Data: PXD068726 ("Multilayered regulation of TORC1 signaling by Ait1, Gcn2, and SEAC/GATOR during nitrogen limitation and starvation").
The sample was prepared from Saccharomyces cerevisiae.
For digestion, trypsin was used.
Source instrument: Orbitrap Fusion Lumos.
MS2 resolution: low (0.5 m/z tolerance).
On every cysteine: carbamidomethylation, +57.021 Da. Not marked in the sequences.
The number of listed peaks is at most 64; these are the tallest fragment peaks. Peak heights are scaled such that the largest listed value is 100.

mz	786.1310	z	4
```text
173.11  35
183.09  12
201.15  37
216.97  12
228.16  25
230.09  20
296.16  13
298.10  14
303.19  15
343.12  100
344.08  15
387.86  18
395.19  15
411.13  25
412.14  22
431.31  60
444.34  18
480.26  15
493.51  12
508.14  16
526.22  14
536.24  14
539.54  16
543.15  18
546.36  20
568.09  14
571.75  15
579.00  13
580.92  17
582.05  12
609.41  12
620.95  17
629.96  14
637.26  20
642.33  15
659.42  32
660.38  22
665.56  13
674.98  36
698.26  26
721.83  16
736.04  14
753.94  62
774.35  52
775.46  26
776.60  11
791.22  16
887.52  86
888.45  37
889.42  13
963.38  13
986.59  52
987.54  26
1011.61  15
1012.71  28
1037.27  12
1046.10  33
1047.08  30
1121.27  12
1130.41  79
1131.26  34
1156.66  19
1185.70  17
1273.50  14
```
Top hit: LNDLSLEPAPSHDEQDGS(+79.97)GLVIDIDQRK 45%; LNDLSLEPAPS(+79.97)HDEQDGSGLVIDIDQRK 40%
The doubt is over which residue is modified.
Source protein: AMP deaminase (AMD1, P15274)
Residues: 9-36
Measured neutral mass: 3140.495 Da
Annotated peaks (top candidate): y2 303.19 | y3 431.31 | y4 546.36 | y5 659.42 | y6 774.35 | y6^2 387.86 | y7 887.52 | y7^2 444.34 | y8 986.59 | y10 1156.66 | y18^3 698.26 | y20^2 1130.41 | b2 228.16 | b3 343.12 | y10^2 or y15-H2O^3 579.00 | y20^3 or y21-H3PO4^3 753.94 | y6 13C 775.46 | y7 13C 888.45 | y8 13C 987.54